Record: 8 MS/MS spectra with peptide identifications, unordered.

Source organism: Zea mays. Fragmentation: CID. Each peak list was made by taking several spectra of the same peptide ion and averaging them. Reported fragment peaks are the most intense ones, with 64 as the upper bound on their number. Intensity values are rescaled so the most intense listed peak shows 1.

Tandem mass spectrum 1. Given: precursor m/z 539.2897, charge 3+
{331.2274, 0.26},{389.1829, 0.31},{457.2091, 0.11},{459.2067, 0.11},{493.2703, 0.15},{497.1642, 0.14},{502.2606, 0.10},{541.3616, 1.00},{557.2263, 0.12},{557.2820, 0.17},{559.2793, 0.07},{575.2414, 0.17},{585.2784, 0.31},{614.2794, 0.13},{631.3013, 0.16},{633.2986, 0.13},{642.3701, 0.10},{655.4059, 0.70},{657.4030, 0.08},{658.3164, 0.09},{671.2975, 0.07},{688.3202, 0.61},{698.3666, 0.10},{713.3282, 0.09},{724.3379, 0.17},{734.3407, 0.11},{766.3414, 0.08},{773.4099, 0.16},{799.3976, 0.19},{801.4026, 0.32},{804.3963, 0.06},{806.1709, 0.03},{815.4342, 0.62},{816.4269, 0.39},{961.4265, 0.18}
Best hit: MKELEGIC(cam)NPIIAK - firm, 99%
Organism: Zea mays
Ion assignments:
{331.2274, 0.26} "y3",{389.1829, 0.31} "b3",{457.2091, 0.11} "n/a",{459.2067, 0.11} "n/a",{493.2703, 0.15} "y9 2+",{497.1642, 0.14} "n/a",{502.2606, 0.10} "b4",{541.3616, 1.00} "y5",{557.2263, 0.12} "n/a",{557.2820, 0.17} "n/a",{559.2793, 0.07} "n/a",{575.2414, 0.17} "n/a",{585.2784, 0.31} "n/a",{614.2794, 0.13} "b5-NH3",{631.3013, 0.16} "b5",{633.2986, 0.13} "n/a",{642.3701, 0.10} "n/a",{655.4059, 0.70} "y6",{657.4030, 0.08} "n/a",{658.3164, 0.09} "n/a",{671.2975, 0.07} "b6-NH3",{688.3202, 0.61} "b6",{698.3666, 0.10} "n/a",{713.3282, 0.09} "n/a",{724.3379, 0.17} "n/a",{734.3407, 0.11} "n/a",{766.3414, 0.08} "n/a",{773.4099, 0.16} "a7",{799.3976, 0.19} "n/a",{801.4026, 0.32} "b7",{804.3963, 0.06} "n/a",{806.1709, 0.03} "n/a",{815.4342, 0.62} "y7",{816.4269, 0.39} "y7 isotope",{961.4265, 0.18} "b8"

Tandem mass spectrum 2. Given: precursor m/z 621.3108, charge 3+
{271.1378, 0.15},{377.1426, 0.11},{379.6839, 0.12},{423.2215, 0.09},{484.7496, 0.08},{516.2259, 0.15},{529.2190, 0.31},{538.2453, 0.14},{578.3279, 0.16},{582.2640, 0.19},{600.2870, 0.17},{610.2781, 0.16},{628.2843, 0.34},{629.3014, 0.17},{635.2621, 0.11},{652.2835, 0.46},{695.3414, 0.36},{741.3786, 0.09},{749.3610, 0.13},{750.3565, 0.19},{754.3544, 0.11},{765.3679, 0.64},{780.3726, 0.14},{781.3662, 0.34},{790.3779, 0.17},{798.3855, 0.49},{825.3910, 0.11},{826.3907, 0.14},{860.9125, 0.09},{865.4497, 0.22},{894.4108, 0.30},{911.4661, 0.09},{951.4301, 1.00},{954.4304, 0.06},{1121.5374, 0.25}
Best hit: NGVEEVLGLGELNDFEK - firm, 99%
Ion assignments:
{271.1378, 0.15} "b3",{377.1426, 0.11} "internal NDF",{379.6839, 0.12} "n/a",{423.2215, 0.09} "y3",{484.7496, 0.08} "n/a",{516.2259, 0.15} "n/a",{529.2190, 0.31} "b5",{538.2453, 0.14} "y4",{578.3279, 0.16} "n/a",{582.2640, 0.19} "n/a",{600.2870, 0.17} "a6",{610.2781, 0.16} "b6-H2O",{628.2843, 0.34} "b6",{629.3014, 0.17} "n/a",{635.2621, 0.11} "y5-NH3",{652.2835, 0.46} "y5",{695.3414, 0.36} "n/a",{741.3786, 0.09} "b7",{749.3610, 0.13} "n/a",{750.3565, 0.19} "n/a",{754.3544, 0.11} "n/a",{765.3679, 0.64} "y6",{780.3726, 0.14} "b8-H2O",{781.3662, 0.34} "b8-NH3",{790.3779, 0.17} "n/a",{798.3855, 0.49} "b8",{825.3910, 0.11} "n/a",{826.3907, 0.14} "n/a",{860.9125, 0.09} "n/a",{865.4497, 0.22} "n/a",{894.4108, 0.30} "y7",{911.4661, 0.09} "b9",{951.4301, 1.00} "y8",{954.4304, 0.06} "n/a",{1121.5374, 0.25} "y10"

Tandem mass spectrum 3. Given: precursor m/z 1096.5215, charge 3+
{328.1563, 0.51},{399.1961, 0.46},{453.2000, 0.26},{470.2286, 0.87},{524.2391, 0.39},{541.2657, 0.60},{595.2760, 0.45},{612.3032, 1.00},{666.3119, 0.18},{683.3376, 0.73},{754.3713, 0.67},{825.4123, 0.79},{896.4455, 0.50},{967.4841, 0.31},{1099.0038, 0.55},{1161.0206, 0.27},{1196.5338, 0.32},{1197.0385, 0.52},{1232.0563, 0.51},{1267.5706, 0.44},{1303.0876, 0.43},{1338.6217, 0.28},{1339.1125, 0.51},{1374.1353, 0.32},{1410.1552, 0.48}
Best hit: NAAAAAAAAAAAAAAAETTTHPVGVDTFWTSC(cam)NR - good, 90%
Ion assignments:
{328.1563, 0.51} "b4",{399.1961, 0.46} "b5",{453.2000, 0.26} "b6-NH3",{470.2286, 0.87} "b6",{524.2391, 0.39} "b7-NH3",{541.2657, 0.60} "b7",{595.2760, 0.45} "b8-NH3",{612.3032, 1.00} "b8",{666.3119, 0.18} "b9-NH3",{683.3376, 0.73} "b9",{754.3713, 0.67} "b10",{825.4123, 0.79} "b11",{896.4455, 0.50} "b12",{967.4841, 0.31} "b13",{1099.0038, 0.55} "n/a",{1161.0206, 0.27} "y21 2+",{1196.5338, 0.32} "y22 2+",{1197.0385, 0.52} "y22 2+ isotope",{1232.0563, 0.51} "y23 2+",{1267.5706, 0.44} "y24 2+",{1303.0876, 0.43} "y25 2+",{1338.6217, 0.28} "y26 2+",{1339.1125, 0.51} "y26 2+ isotope",{1374.1353, 0.32} "y27 2+",{1410.1552, 0.48} "n/a"

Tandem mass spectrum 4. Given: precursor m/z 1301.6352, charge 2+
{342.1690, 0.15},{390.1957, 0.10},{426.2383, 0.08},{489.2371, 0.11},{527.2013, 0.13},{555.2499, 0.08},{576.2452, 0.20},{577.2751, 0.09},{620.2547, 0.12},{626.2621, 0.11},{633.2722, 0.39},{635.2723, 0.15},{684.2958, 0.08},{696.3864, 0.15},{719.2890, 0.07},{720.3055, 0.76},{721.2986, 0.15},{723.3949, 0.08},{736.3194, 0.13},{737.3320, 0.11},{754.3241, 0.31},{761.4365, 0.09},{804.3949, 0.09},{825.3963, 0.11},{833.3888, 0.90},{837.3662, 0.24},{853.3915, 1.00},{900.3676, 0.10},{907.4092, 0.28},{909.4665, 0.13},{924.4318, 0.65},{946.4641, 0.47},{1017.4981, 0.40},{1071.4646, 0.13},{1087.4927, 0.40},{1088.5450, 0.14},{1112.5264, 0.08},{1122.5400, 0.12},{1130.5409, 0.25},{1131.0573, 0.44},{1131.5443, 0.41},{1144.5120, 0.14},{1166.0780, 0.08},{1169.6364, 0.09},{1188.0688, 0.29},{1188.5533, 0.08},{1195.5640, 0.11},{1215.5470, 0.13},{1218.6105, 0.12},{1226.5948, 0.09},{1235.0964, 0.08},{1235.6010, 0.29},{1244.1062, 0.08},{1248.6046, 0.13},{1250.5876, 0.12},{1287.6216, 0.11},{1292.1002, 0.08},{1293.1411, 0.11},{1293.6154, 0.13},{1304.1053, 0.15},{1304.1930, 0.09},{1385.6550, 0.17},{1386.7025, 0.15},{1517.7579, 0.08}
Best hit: NINPDEAVAYGAAVQ(deam)AAILSGEGNEK - firm, 99%
Ion assignments:
{342.1690, 0.15} "b3",{390.1957, 0.10} "y3",{426.2383, 0.08} "n/a",{489.2371, 0.11} "n/a",{527.2013, 0.13} "n/a",{555.2499, 0.08} "n/a",{576.2452, 0.20} "y5",{577.2751, 0.09} "n/a",{620.2547, 0.12} "n/a",{626.2621, 0.11} "n/a",{633.2722, 0.39} "y6",{635.2723, 0.15} "n/a",{684.2958, 0.08} "n/a",{696.3864, 0.15} "n/a",{719.2890, 0.07} "n/a",{720.3055, 0.76} "y7",{721.2986, 0.15} "y7 isotope",{723.3949, 0.08} "n/a",{736.3194, 0.13} "b7-H2O",{737.3320, 0.11} "b7-H2O isotope",{754.3241, 0.31} "b7",{761.4365, 0.09} "n/a",{804.3949, 0.09} "n/a",{825.3963, 0.11} "a8",{833.3888, 0.90} "y8",{837.3662, 0.24} "n/a",{853.3915, 1.00} "b8",{900.3676, 0.10} "n/a",{907.4092, 0.28} "b9-NH3",{909.4665, 0.13} "n/a",{924.4318, 0.65} "b9",{946.4641, 0.47} "y9",{1017.4981, 0.40} "y10",{1071.4646, 0.13} "n/a",{1087.4927, 0.40} "b10",{1088.5450, 0.14} "y11",{1112.5264, 0.08} "n/a",{1122.5400, 0.12} "y23-NH3 2+",{1130.5409, 0.25} "n/a",{1131.0573, 0.44} "n/a",{1131.5443, 0.41} "n/a",{1144.5120, 0.14} "b11",{1166.0780, 0.08} "n/a",{1169.6364, 0.09} "n/a",{1188.0688, 0.29} "y24 2+",{1188.5533, 0.08} "y24 2+ isotope",{1195.5640, 0.11} "n/a",{1215.5470, 0.13} "b12",{1218.6105, 0.12} "n/a",{1226.5948, 0.09} "n/a",{1235.0964, 0.08} "n/a",{1235.6010, 0.29} "y25-H2O 2+",{1244.1062, 0.08} "n/a",{1248.6046, 0.13} "n/a",{1250.5876, 0.12} "n/a",{1287.6216, 0.11} "n/a",{1292.1002, 0.08} "n/a",{1293.1411, 0.11} "n/a",{1293.6154, 0.13} "n/a",{1304.1053, 0.15} "n/a",{1304.1930, 0.09} "n/a",{1385.6550, 0.17} "b14",{1386.7025, 0.15} "n/a",{1517.7579, 0.08} "n/a"

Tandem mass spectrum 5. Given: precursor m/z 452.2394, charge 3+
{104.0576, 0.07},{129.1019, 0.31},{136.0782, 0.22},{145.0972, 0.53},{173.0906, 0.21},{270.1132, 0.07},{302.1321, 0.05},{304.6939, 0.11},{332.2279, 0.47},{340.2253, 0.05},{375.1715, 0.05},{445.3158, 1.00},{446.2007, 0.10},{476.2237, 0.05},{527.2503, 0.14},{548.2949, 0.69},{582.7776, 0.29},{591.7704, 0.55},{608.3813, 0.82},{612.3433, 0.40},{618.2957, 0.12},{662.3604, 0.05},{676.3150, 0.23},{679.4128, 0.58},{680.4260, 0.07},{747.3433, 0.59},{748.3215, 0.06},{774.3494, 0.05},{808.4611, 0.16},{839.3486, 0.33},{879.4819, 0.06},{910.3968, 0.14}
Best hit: MKDTAEAYLGKK - firm, 99%
Ion assignments:
{104.0576, 0.07} "a1",{129.1019, 0.31} "y1-H2O",{136.0782, 0.22} "imm Y",{145.0972, 0.53} "internal TA-CO",{173.0906, 0.21} "internal TA",{270.1132, 0.07} "n/a",{302.1321, 0.05} "internal TAE",{304.6939, 0.11} "y5 2+",{332.2279, 0.47} "y3",{340.2253, 0.05} "y6 2+",{375.1715, 0.05} "b3",{445.3158, 1.00} "y4",{446.2007, 0.10} "n/a",{476.2237, 0.05} "b4",{527.2503, 0.14} "n/a",{548.2949, 0.69} "y10 2+",{582.7776, 0.29} "n/a",{591.7704, 0.55} "n/a",{608.3813, 0.82} "y5",{612.3433, 0.40} "y11 2+",{618.2957, 0.12} "n/a",{662.3604, 0.05} "n/a",{676.3150, 0.23} "b6",{679.4128, 0.58} "y6",{680.4260, 0.07} "y6 isotope",{747.3433, 0.59} "b7",{748.3215, 0.06} "n/a",{774.3494, 0.05} "n/a",{808.4611, 0.16} "y7",{839.3486, 0.33} "n/a",{879.4819, 0.06} "y8",{910.3968, 0.14} "b8"

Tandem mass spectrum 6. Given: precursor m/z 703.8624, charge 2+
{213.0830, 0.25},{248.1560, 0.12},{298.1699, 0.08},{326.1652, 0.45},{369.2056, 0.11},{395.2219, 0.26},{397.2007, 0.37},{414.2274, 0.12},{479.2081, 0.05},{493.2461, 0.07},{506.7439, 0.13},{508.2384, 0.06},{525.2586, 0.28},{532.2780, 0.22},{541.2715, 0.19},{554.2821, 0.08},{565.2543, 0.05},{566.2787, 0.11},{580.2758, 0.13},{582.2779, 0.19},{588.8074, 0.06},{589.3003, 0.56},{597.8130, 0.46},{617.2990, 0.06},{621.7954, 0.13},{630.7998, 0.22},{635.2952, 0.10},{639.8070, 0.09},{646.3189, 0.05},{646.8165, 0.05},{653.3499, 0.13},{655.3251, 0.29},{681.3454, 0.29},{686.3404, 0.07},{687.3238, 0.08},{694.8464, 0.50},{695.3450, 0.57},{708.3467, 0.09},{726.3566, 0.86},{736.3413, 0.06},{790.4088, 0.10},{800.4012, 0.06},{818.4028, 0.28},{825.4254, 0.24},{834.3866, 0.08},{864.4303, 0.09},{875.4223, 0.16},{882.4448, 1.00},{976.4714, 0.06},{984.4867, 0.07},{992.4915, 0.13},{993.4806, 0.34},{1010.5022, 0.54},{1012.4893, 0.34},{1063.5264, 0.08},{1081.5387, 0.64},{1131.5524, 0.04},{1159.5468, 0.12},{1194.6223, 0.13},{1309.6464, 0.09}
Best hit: PDIAQGVHGHFTK - firm, 99%
Ion assignments:
{213.0830, 0.25} "b2",{248.1560, 0.12} "y2",{298.1699, 0.08} "a3",{326.1652, 0.45} "b3",{369.2056, 0.11} "a4",{395.2219, 0.26} "y3",{397.2007, 0.37} "b4",{414.2274, 0.12} "n/a",{479.2081, 0.05} "internal HGHF",{493.2461, 0.07} "n/a",{506.7439, 0.13} "b10 2+",{508.2384, 0.06} "n/a",{525.2586, 0.28} "b5",{532.2780, 0.22} "y4",{541.2715, 0.19} "y10 2+",{554.2821, 0.08} "a6",{565.2543, 0.05} "b6-NH3",{566.2787, 0.11} "n/a",{580.2758, 0.13} "b11 2+",{582.2779, 0.19} "b6",{588.8074, 0.06} "y11-H2O 2+",{589.3003, 0.56} "y5",{597.8130, 0.46} "y11 2+",{617.2990, 0.06} "n/a",{621.7954, 0.13} "b12-H2O 2+",{630.7998, 0.22} "b12 2+",{635.2952, 0.10} "n/a",{639.8070, 0.09} "n/a",{646.3189, 0.05} "y12-H2O 2+",{646.8165, 0.05} "y12-NH3 2+",{653.3499, 0.13} "a7",{655.3251, 0.29} "y12 2+",{681.3454, 0.29} "b7",{686.3404, 0.07} "n/a",{687.3238, 0.08} "n/a",{694.8464, 0.50} "prec-H2O 2+",{695.3450, 0.57} "prec-NH3 2+",{708.3467, 0.09} "y6-H2O",{726.3566, 0.86} "y6",{736.3413, 0.06} "n/a",{790.4088, 0.10} "a8",{800.4012, 0.06} "n/a",{818.4028, 0.28} "b8",{825.4254, 0.24} "y7",{834.3866, 0.08} "n/a",{864.4303, 0.09} "y8-H2O",{875.4223, 0.16} "b9",{882.4448, 1.00} "y8",{976.4714, 0.06} "n/a",{984.4867, 0.07} "a10",{992.4915, 0.13} "y9-H2O",{993.4806, 0.34} "y9-NH3",{1010.5022, 0.54} "y9",{1012.4893, 0.34} "b10",{1063.5264, 0.08} "y10-H2O",{1081.5387, 0.64} "y10",{1131.5524, 0.04} "a11",{1159.5468, 0.12} "b11",{1194.6223, 0.13} "y11",{1309.6464, 0.09} "y12"

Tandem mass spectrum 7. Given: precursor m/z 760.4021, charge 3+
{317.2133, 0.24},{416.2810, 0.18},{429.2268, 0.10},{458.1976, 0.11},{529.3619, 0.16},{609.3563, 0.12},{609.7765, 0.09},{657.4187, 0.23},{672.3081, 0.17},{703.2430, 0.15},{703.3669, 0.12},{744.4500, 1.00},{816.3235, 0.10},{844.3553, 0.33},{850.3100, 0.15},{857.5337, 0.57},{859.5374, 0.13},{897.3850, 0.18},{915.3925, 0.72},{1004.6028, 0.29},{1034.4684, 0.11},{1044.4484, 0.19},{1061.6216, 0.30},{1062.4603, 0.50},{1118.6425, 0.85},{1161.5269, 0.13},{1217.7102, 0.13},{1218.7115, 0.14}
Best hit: LVDTN(deam)GAGDAFVGGFLSQLVLGK - firm, 99%
Ion assignments:
{317.2133, 0.24} "y3",{416.2810, 0.18} "y4",{429.2268, 0.10} "b4",{458.1976, 0.11} "n/a",{529.3619, 0.16} "y5",{609.3563, 0.12} "y12 2+",{609.7765, 0.09} "n/a",{657.4187, 0.23} "y6",{672.3081, 0.17} "b7",{703.2430, 0.15} "n/a",{703.3669, 0.12} "n/a",{744.4500, 1.00} "y7",{816.3235, 0.10} "n/a",{844.3553, 0.33} "b9",{850.3100, 0.15} "n/a",{857.5337, 0.57} "y8",{859.5374, 0.13} "n/a",{897.3850, 0.18} "b10-H2O",{915.3925, 0.72} "b10",{1004.6028, 0.29} "y9",{1034.4684, 0.11} "a11",{1044.4484, 0.19} "b11-H2O",{1061.6216, 0.30} "y10",{1062.4603, 0.50} "b11",{1118.6425, 0.85} "y11",{1161.5269, 0.13} "b12",{1217.7102, 0.13} "y12",{1218.7115, 0.14} "y12 isotope"

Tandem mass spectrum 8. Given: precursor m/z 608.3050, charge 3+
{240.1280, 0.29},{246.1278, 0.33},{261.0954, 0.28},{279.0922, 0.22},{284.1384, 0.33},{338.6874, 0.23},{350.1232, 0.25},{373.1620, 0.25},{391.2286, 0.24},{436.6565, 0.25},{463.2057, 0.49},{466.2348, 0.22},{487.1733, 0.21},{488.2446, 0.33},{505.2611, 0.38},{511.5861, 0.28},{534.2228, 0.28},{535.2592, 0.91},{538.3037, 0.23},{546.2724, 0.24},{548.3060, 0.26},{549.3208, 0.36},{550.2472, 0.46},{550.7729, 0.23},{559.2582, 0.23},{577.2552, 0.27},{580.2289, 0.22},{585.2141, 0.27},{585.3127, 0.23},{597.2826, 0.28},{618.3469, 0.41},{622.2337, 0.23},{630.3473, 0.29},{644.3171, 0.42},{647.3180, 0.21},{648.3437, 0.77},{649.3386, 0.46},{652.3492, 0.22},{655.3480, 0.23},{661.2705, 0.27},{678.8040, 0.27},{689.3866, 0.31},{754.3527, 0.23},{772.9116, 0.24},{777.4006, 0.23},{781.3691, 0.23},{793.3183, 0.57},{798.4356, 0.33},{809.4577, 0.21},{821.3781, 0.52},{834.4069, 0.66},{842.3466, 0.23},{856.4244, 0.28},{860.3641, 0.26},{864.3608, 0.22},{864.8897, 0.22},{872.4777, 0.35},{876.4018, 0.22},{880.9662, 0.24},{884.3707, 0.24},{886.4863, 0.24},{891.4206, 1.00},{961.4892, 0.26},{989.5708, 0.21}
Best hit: LIYDLADQGGELC(cam)SLR - firm, 99%
Ion assignments:
{240.1280, 0.29} "n/a",{246.1278, 0.33} "n/a",{261.0954, 0.28} "n/a",{279.0922, 0.22} "n/a",{284.1384, 0.33} "n/a",{338.6874, 0.23} "n/a",{350.1232, 0.25} "n/a",{373.1620, 0.25} "n/a",{391.2286, 0.24} "n/a",{436.6565, 0.25} "n/a",{463.2057, 0.49} "n/a",{466.2348, 0.22} "n/a",{487.1733, 0.21} "n/a",{488.2446, 0.33} "n/a",{505.2611, 0.38} "b4",{511.5861, 0.28} "n/a",{534.2228, 0.28} "n/a",{535.2592, 0.91} "y4",{538.3037, 0.23} "n/a",{546.2724, 0.24} "n/a",{548.3060, 0.26} "n/a",{549.3208, 0.36} "n/a",{550.2472, 0.46} "n/a",{550.7729, 0.23} "n/a",{559.2582, 0.23} "y10-NH3 2+",{577.2552, 0.27} "n/a",{580.2289, 0.22} "n/a",{585.2141, 0.27} "n/a",{585.3127, 0.23} "n/a",{597.2826, 0.28} "n/a",{618.3469, 0.41} "b5",{622.2337, 0.23} "n/a",{630.3473, 0.29} "y5-H2O",{644.3171, 0.42} "n/a",{647.3180, 0.21} "n/a",{648.3437, 0.77} "y5",{649.3386, 0.46} "y5 isotope",{652.3492, 0.22} "n/a",{655.3480, 0.23} "n/a",{661.2705, 0.27} "n/a",{678.8040, 0.27} "n/a",{689.3866, 0.31} "b6",{754.3527, 0.23} "n/a",{772.9116, 0.24} "n/a",{777.4006, 0.23} "y6",{781.3691, 0.23} "n/a",{793.3183, 0.57} "n/a",{798.4356, 0.33} "n/a",{809.4577, 0.21} "n/a",{821.3781, 0.52} "n/a",{834.4069, 0.66} "y7",{842.3466, 0.23} "n/a",{856.4244, 0.28} "n/a",{860.3641, 0.26} "n/a",{864.3608, 0.22} "n/a",{864.8897, 0.22} "n/a",{872.4777, 0.35} "n/a",{876.4018, 0.22} "n/a",{880.9662, 0.24} "n/a",{884.3707, 0.24} "n/a",{886.4863, 0.24} "n/a",{891.4206, 1.00} "y8",{961.4892, 0.26} "n/a",{989.5708, 0.21} "n/a"